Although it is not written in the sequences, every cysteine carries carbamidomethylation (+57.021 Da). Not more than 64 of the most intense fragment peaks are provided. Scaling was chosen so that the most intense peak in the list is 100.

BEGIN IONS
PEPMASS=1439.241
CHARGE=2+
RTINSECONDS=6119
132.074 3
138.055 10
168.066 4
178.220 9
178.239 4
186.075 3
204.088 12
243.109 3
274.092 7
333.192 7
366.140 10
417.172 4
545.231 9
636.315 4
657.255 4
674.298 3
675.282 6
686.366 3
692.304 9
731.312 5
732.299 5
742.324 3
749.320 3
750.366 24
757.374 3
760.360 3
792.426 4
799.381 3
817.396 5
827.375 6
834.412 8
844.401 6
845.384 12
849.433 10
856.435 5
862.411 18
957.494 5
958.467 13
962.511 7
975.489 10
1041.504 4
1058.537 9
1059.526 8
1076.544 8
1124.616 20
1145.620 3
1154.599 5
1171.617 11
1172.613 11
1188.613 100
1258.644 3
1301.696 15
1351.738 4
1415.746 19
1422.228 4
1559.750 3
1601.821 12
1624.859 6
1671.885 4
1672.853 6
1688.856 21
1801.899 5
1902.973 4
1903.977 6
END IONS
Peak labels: 1188.613 -> y_10; 750.366 -> y_6; 1688.856 -> y_14; 1124.616 -> y_10-64; 1415.746 -> y_12; 862.411 -> b_8; 1301.696 -> y_11; 958.467 -> b_9-17; 845.384 -> b_8-17; 1601.821 -> y_13; 1172.613 -> b_11-17; 1171.617 -> b_11-18; 849.433 -> y_7; 975.489 -> b_9; 692.304 -> b_6; 545.231 -> b_5; 1058.537 -> b_10-18; 1076.544 -> b_10; 1059.526 -> b_10-17; 834.412 -> a_8; 962.511 -> y_8; 333.192 -> y_2; 844.401 -> b_8-18; 1903.977 -> y_16 isotope; 1624.859 -> y_14-64; 675.282 -> b_6-17; 1672.853 -> b_15-17; 732.299 -> b_7-17; 957.494 -> b_9-18; 1801.899 -> y_15; 731.312 -> b_7-18; 1902.973 -> y_16; 1351.738 -> y_12-64; 417.172 -> b_4; 636.315 -> y_5; 1258.644 -> b_12-18; 686.366 -> y_6-64; 243.109 -> internal QN; 1559.750 -> b_14-17; 674.298 -> b_6-18; 749.320 -> b_7
ID: SSQNQFGILTLSWNIPELVNM[+15.9949]GVWK [0.99]
PTMs: oxidation on M21 | Molecular formula: C131H201N33O38S | Matched intensity: 79% | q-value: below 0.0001

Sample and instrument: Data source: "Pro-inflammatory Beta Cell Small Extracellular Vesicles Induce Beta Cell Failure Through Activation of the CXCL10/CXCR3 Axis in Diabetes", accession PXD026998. This sample is of Mus musculus origin. Cleaved with trypsin. Which instrument and fragmentation? Orbitrap Fusion Lumos and HCD.